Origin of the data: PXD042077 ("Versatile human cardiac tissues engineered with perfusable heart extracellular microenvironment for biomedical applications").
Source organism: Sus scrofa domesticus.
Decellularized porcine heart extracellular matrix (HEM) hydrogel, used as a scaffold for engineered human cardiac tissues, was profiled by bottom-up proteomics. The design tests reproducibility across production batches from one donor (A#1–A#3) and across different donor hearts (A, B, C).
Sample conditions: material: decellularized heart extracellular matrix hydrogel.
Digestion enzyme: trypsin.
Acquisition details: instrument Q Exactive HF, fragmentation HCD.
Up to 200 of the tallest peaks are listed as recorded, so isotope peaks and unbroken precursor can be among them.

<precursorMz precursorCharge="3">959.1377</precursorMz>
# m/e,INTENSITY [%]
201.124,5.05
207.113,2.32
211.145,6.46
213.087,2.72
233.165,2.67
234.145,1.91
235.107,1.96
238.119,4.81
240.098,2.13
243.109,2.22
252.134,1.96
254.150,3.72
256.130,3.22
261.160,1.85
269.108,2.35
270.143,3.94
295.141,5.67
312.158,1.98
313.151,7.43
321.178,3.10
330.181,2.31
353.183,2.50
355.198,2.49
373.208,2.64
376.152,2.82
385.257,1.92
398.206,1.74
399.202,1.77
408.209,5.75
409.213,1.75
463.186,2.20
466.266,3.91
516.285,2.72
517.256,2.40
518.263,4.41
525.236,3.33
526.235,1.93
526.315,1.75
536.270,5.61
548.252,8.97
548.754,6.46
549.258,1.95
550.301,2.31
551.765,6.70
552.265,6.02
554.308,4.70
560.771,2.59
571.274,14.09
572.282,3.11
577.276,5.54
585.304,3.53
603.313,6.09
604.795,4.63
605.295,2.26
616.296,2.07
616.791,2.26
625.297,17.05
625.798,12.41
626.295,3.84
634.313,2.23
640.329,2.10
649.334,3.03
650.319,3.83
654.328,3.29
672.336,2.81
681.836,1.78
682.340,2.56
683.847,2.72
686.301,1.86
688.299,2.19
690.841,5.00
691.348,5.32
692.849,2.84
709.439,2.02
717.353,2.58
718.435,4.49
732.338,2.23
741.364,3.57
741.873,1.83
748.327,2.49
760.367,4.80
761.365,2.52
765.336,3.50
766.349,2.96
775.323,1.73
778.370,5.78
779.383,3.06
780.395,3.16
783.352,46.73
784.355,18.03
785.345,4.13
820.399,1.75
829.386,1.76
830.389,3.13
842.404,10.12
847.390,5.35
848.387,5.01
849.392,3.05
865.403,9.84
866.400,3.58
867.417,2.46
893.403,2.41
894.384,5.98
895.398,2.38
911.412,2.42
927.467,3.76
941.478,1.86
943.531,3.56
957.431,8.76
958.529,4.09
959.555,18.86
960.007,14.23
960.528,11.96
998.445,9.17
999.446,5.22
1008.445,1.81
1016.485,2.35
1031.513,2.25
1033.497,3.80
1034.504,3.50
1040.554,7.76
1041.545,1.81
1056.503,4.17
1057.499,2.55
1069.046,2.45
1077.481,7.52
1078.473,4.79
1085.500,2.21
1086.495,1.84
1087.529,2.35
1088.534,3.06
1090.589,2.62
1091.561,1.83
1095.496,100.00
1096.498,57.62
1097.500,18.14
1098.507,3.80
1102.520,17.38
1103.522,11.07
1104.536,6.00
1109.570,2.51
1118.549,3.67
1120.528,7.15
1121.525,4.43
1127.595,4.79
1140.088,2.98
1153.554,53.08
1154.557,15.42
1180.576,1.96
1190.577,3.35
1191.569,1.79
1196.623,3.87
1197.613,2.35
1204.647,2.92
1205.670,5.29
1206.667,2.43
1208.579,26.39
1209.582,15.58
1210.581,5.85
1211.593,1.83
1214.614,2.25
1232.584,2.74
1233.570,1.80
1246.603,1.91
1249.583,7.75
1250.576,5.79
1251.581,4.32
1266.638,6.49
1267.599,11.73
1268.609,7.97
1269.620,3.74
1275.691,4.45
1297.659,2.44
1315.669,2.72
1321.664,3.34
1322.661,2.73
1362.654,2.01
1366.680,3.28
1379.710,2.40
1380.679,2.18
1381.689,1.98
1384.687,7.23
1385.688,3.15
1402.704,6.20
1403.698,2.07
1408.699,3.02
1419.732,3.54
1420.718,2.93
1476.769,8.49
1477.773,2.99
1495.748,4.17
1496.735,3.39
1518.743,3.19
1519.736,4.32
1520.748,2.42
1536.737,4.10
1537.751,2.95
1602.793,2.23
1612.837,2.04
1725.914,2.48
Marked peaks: y2 at 234.145 | y3 at 321.178 | y4 at 408.209 | y5 at 571.274 | y6 at 686.301 | y7 at 783.352 | y8 at 911.412 | y9 at 998.445 | y10 at 1095.496 | y10^2 at 548.252 | y11 at 1208.579 | y11^2 at 604.795 | y12 at 1321.664 | y13 at 1408.699 | b2 at 201.124 | b4 at 373.208 | b5 at 536.270 | b6 at 650.319 | b7 at 778.370 | b8 at 865.403 | b10 at 1033.497 | b11 at 1120.528 | b12 at 1267.599 | b13 at 1380.679 | y7-H2O at 765.336 | y8-H2O at 893.403 | y8-NH3 at 894.384 | y10-H2O at 1077.481 | y11-H2O at 1190.577 | b3-H2O at 254.150 | b4-H2O at 355.198 | b5-H2O at 518.263 | b7-H2O at 760.367 | b8-H2O at 847.390 | b11-H2O at 1102.520 | b12-H2O at 1249.583 | b15-H2O at 1536.737 | internal SF-CO at 207.113 | internal LP at 211.145 | internal PD at 213.087 | internal FL-CO at 233.165 | internal SF at 235.107 | internal SPA-H2O at 238.119 | internal NQ at 243.109 | internal SPA at 256.130 | internal FL at 261.160 | internal QSP-H2O at 295.141 | internal QSP at 313.151 | internal PDY at 376.152 | internal PDYS at 463.186 | internal PASFL at 516.285 | internal PASFLS at 603.313 | internal PSQPDY at 688.299 | y4 iso1 at 409.213 | y10^2 iso1 at 548.754 | y10^2 iso2 at 549.258 | y5 iso1 at 572.282 | y11^2 iso1 at 605.295 | b7-H2O iso1 at 761.365 | y7 iso1 at 784.355 | b8-H2O iso1 at 848.387 | b8-H2O iso2 at 849.392 | b8 iso1 at 866.400 | y9 iso1 at 999.446 | b10 iso1 at 1034.504 | y10 iso1 at 1096.498 | y10 iso2 at 1097.500 | y10 iso3 at 1098.507 | b11-H2O iso1 at 1103.522 | b11 iso1 at 1121.525 | y11 iso1 at 1209.582 | y11 iso2 at 1210.581 | y11 iso3 at 1211.593 | b12-H2O iso1 at 1250.576 | b12-H2O iso2 at 1251.581 | b12 iso1 at 1268.609 | b12 iso2 at 1269.620 | y12 iso1 at 1322.661 | b13 iso1 at 1381.689 | b15-H2O iso1 at 1537.751
Suggested sequence: VTATYNQSPASFLSSILPSQPDYSSSK (0.99)
Molecular formula: C127H195N31O45
Precursor error: -0.4 ppm
Matched intensity: 55%
Backbone bonds with an ion: 22 of 26